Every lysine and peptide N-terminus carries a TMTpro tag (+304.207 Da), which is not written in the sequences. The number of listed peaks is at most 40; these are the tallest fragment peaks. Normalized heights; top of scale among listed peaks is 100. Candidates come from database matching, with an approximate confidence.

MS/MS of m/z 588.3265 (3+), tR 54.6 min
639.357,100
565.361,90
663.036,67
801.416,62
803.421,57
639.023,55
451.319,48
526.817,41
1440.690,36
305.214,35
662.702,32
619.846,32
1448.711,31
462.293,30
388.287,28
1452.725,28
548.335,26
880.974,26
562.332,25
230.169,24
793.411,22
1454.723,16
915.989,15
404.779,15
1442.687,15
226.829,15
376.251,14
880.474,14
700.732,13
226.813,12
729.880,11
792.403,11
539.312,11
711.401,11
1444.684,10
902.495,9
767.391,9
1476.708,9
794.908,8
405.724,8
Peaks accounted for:
mz,ion
451.319,y1 +K
711.401,y3 +ME
376.251,b1 +A
539.312,b2 +Y
405.724,b4++ +RD
793.411,b4-NH3
305.214,cleaved tag
Likeliest peptide: AYRDLEMEK (0.90)
Molecular formula: C65[13C]14H129N15[15N]4O23S
Calculated monoisotopic mass: 1761.9581 Da
Intensity explained: 13%
Bonds covered: 5 of 8
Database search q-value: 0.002
Source protein: Fumarate hydratase class I (fumB, Q6ML67)
Position in protein: 336-344
Protein's organism: Bdellovibrio bacteriovorus
Precursor neutral mass: 1761.958 Da
Residues the ladder does not order: R3-D4, L5-E6, M7-E8

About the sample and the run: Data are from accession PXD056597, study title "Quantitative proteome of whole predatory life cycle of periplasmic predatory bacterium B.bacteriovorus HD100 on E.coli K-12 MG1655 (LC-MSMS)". Organism: Bdellovibrio bacteriovorus HD100. The sample: strain: HD100 and K-12 MG1655; material: cell pellet; genotype: wild type; medium: Ca/HEPES buffer. Protein digestion was performed with trypsin. Spectrometer: Orbitrap Fusion Lumos.